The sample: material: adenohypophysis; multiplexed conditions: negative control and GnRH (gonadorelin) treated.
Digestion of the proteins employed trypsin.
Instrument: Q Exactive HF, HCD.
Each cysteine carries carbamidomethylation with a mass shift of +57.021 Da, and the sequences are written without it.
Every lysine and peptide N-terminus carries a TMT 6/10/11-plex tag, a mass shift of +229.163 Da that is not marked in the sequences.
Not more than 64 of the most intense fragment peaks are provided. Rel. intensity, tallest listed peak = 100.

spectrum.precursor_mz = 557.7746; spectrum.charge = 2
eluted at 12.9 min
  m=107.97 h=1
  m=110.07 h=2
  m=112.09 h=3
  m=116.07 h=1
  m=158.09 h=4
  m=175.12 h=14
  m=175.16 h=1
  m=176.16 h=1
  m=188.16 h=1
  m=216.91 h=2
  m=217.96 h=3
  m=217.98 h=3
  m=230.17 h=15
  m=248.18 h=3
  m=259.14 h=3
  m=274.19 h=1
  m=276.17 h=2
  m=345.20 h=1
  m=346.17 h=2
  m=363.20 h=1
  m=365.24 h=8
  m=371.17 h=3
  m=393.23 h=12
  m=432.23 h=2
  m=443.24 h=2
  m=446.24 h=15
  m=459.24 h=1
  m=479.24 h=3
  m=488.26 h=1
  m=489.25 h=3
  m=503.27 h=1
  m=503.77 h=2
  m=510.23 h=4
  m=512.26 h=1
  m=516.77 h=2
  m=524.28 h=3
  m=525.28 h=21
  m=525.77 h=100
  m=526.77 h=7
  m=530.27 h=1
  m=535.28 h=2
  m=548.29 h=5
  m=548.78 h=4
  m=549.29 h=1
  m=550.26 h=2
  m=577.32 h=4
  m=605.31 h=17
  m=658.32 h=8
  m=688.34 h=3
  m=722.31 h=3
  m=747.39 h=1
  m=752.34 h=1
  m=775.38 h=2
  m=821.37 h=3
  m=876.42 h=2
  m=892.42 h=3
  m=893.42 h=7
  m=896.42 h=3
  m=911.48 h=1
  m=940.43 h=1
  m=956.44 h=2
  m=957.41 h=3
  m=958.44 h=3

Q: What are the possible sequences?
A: YPDM(ox)STR, 99%

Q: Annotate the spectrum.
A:
112.09	immonium R-NH3
158.09	y1-NH3
175.12	y1
230.17	cleaved tag
259.14	y2-NH3
276.17	y2
346.17	y3-NH3
363.20	y3
365.24	a1
393.23	b1
446.24	y4-CH4SO
510.23	y4
525.77	precursor-CH4SO 2+
548.78	precursor-H2O 2+
577.32	a3
605.31	b3
658.32	y6-CH4SO
722.31	y6
752.34	b4
775.38	b5-CH4SO
821.37	b5-H2O
940.43	b6

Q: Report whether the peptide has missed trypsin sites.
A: None.

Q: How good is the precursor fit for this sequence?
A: We calculate m/z 557.7737, so the error is +1.7 ppm.

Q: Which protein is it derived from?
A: Pituitary homeobox 2 (Pitx2, Q9R0W1), residues 116 to 122 (shared; other genes: 2).